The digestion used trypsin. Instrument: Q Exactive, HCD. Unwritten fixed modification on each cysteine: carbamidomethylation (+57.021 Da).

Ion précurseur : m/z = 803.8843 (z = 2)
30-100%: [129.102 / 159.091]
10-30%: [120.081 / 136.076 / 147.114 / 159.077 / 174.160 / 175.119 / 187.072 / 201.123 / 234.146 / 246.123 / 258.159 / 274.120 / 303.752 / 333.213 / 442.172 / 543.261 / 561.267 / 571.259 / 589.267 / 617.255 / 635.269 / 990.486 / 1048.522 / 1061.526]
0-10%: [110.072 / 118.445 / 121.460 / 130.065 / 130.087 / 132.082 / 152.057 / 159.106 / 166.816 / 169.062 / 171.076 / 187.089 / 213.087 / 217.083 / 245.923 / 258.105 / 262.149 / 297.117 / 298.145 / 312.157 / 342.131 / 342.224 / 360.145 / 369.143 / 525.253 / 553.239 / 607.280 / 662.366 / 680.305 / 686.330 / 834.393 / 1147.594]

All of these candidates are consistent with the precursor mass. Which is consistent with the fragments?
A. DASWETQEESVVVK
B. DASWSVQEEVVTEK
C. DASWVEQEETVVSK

Selected: C, DASWVEQEETVVSK. Count the b and y ions that match: 3 for A, 3 for B and 7 for C.

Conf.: 99%
Interpreted peaks: y1-H2O = 129.102 | y1-NH3 = 130.087 | y1 = 147.114 | a2 = 159.077 | imm(W) = 159.091 | b2-H2O = 169.062 | b2 = 187.072 | y2 = 234.146 | y3 = 333.213 | b4-H2O = 442.172 | internal WVEQ = 543.261 | y6 = 662.366 | y9 = 1048.522 | y10 = 1147.594